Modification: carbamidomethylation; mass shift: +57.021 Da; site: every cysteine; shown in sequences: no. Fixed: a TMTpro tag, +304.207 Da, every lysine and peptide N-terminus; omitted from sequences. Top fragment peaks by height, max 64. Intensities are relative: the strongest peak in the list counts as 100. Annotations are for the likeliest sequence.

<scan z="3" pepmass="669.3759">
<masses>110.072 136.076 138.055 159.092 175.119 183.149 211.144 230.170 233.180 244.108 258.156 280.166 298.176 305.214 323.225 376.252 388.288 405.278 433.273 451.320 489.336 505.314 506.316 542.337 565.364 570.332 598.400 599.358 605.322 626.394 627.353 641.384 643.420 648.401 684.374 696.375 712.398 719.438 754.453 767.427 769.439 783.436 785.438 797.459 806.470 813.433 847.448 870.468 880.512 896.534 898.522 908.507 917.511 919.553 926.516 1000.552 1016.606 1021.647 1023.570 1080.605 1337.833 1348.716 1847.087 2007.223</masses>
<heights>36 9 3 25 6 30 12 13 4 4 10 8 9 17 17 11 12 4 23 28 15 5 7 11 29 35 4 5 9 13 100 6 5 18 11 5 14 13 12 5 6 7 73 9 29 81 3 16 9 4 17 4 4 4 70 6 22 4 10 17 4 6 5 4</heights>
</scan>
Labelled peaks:
* 451.32 = y1 +K
* 565.36 = y2 +N
* 712.40 = y3 +M[+15.9949]
* 783.44 = y4 +A
* 870.47 = y5 +S
* 1080.61 = y7 +PI
* 433.27 = b1 +Q
* 570.33 = b2 +H
* 627.35 = b3 +G
* 813.43 = b4 +W
* 926.52 = b5 +L
* 1023.57 = b6 +P
* 648.40 = y3-CH4SO
* 719.44 = y4-CH4SO
* 806.47 = y5-CH4SO
* 919.55 = y6-CH4SO
* 1016.61 = y7-CH4SO
* 908.51 = b5-H2O
* 405.28 = a1
* 542.34 = a2
* 599.36 = a3
* 785.44 = a4
* 898.52 = a5
* 183.15 = int LP-CO
* 211.14 = int LP
* 244.11 = int GW
* 280.17 = int PIS-H2O
* 298.18 = int PIS
* 110.07 = immonium H
* 159.09 = immonium W
* 305.21 = tag ion
Assignment: QHGWLPISAM[+15.9949]NK, 99%
Mods: oxidation on M10 | Monoisotopic mass: 2005.1064 Da | Intensity explained: 75% | Bonds covered: 11 of 11 | Measured neutral mass: 2005.106 Da | Order not fixed by the main ion series: none

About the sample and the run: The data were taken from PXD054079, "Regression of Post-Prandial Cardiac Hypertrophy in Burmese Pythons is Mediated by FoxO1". The specimen is from Python bivittatus. Digested with trypsin. Instrument: Q Exactive HF-X. The software merged each recognised isotope cluster into one peak at charge 1.